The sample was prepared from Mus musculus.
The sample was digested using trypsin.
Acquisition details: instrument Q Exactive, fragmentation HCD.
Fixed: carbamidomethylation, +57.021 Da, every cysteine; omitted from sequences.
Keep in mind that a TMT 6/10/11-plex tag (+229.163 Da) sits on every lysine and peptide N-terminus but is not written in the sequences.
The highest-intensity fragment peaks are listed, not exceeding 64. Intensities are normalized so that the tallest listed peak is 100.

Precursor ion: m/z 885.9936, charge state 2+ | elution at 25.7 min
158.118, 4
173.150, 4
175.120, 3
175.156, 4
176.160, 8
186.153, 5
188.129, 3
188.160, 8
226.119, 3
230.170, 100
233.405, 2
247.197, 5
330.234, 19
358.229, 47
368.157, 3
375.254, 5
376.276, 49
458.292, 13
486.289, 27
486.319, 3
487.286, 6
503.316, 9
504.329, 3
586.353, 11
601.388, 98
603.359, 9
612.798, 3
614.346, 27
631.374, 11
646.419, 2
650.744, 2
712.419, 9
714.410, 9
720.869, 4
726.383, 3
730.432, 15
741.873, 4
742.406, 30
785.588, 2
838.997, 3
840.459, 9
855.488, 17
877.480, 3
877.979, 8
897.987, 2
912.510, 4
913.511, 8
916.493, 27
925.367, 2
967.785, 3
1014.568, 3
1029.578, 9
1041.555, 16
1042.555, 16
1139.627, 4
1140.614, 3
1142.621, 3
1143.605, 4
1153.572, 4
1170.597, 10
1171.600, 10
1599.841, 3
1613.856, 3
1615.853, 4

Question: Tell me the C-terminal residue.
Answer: K, lysine.

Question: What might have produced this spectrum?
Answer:
1. QQQQLGEEPQK (confidence 0.99)

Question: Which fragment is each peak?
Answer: int PQ at 226.12, tag ion at 230.17, a1 at 330.23, b1 at 358.23, y1 at 376.28, a2 at 458.29, b2 at 486.29, y2 at 504.33, a3 at 586.35, y3 at 601.39, b3 at 614.35, y4-H2O at 712.42, a4 at 714.41, y4 at 730.43, b4 at 742.41, b5 at 855.49, prec-NH3++ at 877.48, b6 at 912.51, y6 at 916.49, y7 at 1029.58, b7 at 1041.56, b7 M+1 at 1042.56, y8-H2O at 1139.63, y8-NH3 at 1140.61, b8-NH3 at 1153.57, b8 at 1170.60, b8 M+1 at 1171.60

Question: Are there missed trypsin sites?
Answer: No.

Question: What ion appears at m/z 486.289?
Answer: m/z 486.289 = b2; the first 2 residues (QQ), charge 1+.

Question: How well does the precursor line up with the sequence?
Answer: The computed m/z is 885.9912; the error is therefore +2.8 ppm.